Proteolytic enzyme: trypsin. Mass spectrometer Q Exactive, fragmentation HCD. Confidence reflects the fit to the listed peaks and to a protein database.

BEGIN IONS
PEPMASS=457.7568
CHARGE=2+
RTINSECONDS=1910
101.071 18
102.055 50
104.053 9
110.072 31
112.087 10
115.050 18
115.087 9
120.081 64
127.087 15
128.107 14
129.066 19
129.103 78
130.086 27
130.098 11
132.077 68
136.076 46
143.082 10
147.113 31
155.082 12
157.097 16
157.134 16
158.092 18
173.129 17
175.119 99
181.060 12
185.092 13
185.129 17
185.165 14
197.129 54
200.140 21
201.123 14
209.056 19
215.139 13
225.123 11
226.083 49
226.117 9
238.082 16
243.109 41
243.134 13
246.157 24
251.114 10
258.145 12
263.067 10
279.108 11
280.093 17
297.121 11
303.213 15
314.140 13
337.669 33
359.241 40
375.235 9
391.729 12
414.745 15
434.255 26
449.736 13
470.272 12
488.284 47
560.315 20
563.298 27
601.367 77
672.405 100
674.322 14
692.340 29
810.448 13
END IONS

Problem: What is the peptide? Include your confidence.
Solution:
#1 NQALEIAR (99%)

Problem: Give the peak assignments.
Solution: 101.071 -> immonium Q, 102.055 -> immonium E, 112.087 -> immonium R-NH3, 158.092 -> y1-NH3, 175.119 -> y1, 226.083 -> b2-NH3, 243.109 -> b2, 246.157 -> y2, 297.121 -> b3-NH3, 359.241 -> y3, 391.729 -> y7-H2O²⁺, 470.272 -> y4-H2O, 488.284 -> y4, 601.367 -> y5, 672.405 -> y6

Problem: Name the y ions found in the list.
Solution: y1, y2, y3, y4, y5 and y6.